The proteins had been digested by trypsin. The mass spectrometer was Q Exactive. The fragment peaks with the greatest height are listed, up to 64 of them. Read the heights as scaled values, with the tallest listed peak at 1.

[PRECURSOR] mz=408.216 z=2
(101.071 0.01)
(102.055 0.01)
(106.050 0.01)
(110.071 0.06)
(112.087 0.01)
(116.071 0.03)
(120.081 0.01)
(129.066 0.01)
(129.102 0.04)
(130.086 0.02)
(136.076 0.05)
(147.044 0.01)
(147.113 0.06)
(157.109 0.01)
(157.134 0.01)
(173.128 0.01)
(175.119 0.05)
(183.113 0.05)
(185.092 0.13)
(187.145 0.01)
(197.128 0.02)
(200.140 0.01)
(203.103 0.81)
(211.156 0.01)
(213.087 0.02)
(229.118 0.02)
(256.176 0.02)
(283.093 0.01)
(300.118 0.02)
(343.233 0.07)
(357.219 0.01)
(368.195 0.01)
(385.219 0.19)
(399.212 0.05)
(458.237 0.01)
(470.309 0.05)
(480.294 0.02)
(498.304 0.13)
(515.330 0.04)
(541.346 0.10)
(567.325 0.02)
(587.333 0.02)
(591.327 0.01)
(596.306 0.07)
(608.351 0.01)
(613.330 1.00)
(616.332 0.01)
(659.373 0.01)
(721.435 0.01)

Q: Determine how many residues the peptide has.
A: Length: 7 residues.

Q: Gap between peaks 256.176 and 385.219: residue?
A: The two peaks differ by 129.043; this matches glutamate (E), residue mass 129.043.

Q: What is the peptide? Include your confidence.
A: RVEIDPS
Reliability: very strong

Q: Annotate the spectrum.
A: 106.050 = y1, 203.103 = y2, 256.176 = b2, 385.219 = b3, 498.304 = b4, 613.330 = b5, 185.092 = y2-H2O, 300.118 = y3-H2O, 368.195 = b3-NH3, 480.294 = b4-H2O, 596.306 = b5-NH3, 470.309 = a4, 399.212 = parent-H2O++, 213.087 = int(DP), 229.118 = int(VE), 102.055 = imm E, 112.087 = imm R-NH3

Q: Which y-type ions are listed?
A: y1 and y2.

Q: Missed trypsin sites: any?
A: Missed cleavage count: 1; located after R1.